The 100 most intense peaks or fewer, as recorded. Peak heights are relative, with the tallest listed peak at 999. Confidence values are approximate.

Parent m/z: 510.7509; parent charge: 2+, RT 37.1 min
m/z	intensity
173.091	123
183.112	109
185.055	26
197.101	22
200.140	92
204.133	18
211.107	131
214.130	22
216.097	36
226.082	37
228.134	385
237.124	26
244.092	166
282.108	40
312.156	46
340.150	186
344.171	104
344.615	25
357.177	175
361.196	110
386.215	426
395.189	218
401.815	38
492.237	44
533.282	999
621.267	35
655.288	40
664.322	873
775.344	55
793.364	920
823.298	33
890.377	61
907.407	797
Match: INEMFGRPG, probability 0.99
PTMs: none; Precursor mass error: +1.4 ppm; Bond coverage: 6 of 8; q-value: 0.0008; Source protein: Alpha,alpha-trehalose-phosphate synthase [UDP-forming] 5 (TPS5, O23617); Taxon: Arabidopsis thaliana; Peptide ends: one end was not made by the enzyme; Order taken from the database: G6-R7, P8-G9
Explained peaks: y2 at 173.09, a2 at 200.14, b2-17 at 211.11, GR internal at 214.13, NE-28 internal at 216.10, NE-18 internal at 226.08, b2 at 228.13, NE internal at 244.09, b3-17 at 340.15, b3 at 357.18, FGR internal at 361.20, y4 at 386.22, MFGR internal at 492.24, y5 at 533.28, y6 at 664.32, y7 at 793.36, y8-17 at 890.38, y8 at 907.41

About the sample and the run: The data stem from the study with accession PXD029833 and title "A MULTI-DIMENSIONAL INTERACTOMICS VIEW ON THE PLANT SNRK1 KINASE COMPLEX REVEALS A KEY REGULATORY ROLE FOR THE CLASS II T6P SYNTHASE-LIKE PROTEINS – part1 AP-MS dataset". Species of origin: Arabidopsis thaliana. Proteins were cut into peptides with trypsin.